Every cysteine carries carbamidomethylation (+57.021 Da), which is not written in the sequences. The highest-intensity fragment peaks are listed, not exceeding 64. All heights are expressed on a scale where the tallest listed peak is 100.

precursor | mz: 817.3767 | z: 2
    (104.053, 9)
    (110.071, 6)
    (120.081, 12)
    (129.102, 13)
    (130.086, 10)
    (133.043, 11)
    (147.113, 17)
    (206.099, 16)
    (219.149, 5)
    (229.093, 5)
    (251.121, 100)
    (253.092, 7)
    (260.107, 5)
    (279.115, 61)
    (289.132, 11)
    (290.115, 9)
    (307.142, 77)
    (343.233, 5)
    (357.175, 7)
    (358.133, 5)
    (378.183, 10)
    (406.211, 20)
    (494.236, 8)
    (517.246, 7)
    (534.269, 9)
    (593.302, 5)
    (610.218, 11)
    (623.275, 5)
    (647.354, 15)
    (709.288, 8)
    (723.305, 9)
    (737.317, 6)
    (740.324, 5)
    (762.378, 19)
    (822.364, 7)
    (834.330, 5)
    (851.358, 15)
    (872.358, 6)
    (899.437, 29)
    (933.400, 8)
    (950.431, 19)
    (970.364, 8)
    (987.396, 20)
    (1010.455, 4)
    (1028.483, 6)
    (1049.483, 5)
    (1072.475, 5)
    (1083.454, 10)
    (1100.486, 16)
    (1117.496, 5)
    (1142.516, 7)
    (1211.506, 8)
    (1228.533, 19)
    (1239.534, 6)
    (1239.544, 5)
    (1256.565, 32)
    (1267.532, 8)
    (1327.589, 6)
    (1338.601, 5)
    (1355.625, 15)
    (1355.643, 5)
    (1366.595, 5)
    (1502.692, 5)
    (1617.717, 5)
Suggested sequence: MFVNNEHDLQVCK
Match probability: 99%
Precursor mass error: -0.0 ppm
Explained intensity: 76%
Bonds covered: 12 of 12
Annotated peaks: a2 251.121; y2 307.142; b2 279.115; y10 1256.565; y7 899.437; y3 406.211; b8 987.396; b10 1228.533; y6 762.378; y1 147.113; b9 1100.486; y5 647.354; y1-H2O 129.102; immonium F 120.081; y2-H2O 289.132; immonium C(cam) 133.043; b3 378.183; y1-NH3 130.086; b9-NH3 1083.454; y4 534.269; immonium M 104.053; y2-NH3 290.115; b10-NH3 1211.506; internal-HDLQ 494.236; b8-NH3 970.364; internal-HD 253.092; y4-NH3 517.246; internal-DLQ 357.175; y9 1142.516; y8 1028.483; immonium H 110.071; y12 1502.692; y11-NH3 1338.601; internal-VC 260.107; y10-NH3 1239.544; y11 1355.643; internal-NNE 358.133; internal-NN 229.093

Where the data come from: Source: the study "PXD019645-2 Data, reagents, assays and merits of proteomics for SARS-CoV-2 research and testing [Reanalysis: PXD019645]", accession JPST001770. Digestion enzyme: trypsin. Instrument used: Orbitrap Fusion Lumos.